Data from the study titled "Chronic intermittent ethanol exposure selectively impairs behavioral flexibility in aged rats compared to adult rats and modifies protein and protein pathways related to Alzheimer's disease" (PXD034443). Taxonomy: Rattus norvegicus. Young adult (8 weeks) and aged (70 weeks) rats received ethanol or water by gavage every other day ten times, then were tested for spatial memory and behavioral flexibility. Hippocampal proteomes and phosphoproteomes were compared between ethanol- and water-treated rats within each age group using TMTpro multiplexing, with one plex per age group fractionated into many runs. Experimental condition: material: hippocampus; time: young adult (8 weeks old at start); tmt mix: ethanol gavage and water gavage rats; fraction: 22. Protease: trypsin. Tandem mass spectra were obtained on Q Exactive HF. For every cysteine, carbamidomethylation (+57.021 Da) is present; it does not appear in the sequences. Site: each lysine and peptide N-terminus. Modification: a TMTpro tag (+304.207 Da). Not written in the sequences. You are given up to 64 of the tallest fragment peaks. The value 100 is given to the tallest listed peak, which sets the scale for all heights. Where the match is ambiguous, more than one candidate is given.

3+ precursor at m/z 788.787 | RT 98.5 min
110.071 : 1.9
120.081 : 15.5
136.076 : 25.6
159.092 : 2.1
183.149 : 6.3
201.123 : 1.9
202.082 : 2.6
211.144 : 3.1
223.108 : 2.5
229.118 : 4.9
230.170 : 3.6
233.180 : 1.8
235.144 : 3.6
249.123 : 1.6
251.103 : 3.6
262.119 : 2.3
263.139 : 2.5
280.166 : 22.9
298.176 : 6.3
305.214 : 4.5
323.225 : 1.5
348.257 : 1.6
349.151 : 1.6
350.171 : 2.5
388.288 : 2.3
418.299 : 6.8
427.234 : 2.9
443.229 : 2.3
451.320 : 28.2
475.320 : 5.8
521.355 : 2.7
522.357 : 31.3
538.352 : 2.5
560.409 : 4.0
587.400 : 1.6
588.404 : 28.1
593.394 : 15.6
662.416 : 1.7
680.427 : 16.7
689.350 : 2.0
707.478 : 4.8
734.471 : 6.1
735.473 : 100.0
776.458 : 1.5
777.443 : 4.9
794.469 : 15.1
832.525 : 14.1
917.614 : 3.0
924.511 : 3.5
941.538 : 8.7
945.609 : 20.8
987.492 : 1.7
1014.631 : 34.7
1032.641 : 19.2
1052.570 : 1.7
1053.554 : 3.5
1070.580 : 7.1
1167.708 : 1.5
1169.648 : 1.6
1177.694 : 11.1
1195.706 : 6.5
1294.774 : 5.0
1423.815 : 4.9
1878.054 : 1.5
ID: IGIFPISYVEFNSAAK
Confidence in the match: near certain, 99%
Molecular formula: C100[13C]14H176N20[15N]4O29
Share of listed intensity explained: 93%
Bonds covered: 15 of 15
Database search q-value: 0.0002
Measured neutral mass: 2363.339 Da
Order not fixed by the main ion series: none
Fragment matches: 120.081 imm(F); 136.076 imm(Y); 183.149 int. PI-CO; 201.123 int. IS; 202.082 int. NS; 211.144 int. PI; 223.108 int. SY-CO; 229.118 int. VE; 235.144 int. YV-CO; 251.103 int. SY; 262.119 int. FN; 263.139 int. YV; 280.166 int. PIS-H2O; 298.176 int. PIS; 305.214 intact tag; 349.151 int. FNS; 350.171 int. SYV; 418.299 b1; 451.320 y1; 475.320 b2; 522.357 y2; 560.409 a3; 588.404 b3; 593.394 y3; 662.416 y4-H2O; 680.427 y4; 689.350 int. PISYVE; 707.478 a4; 735.473 b4; 776.458 y5-H2O; 777.443 y5-NH3; 794.469 y5; 832.525 b5; 917.614 a6; 924.511 y6-NH3; 941.538 y6; 945.609 b6; 1014.631 b7-H2O; 1032.641 b7; 1052.570 y7-H2O; 1053.554 y7-NH3; 1070.580 y7; 1167.708 a8; 1169.648 y8; 1177.694 b8-H2O; 1195.706 b8; 1294.774 b9; 1423.815 b10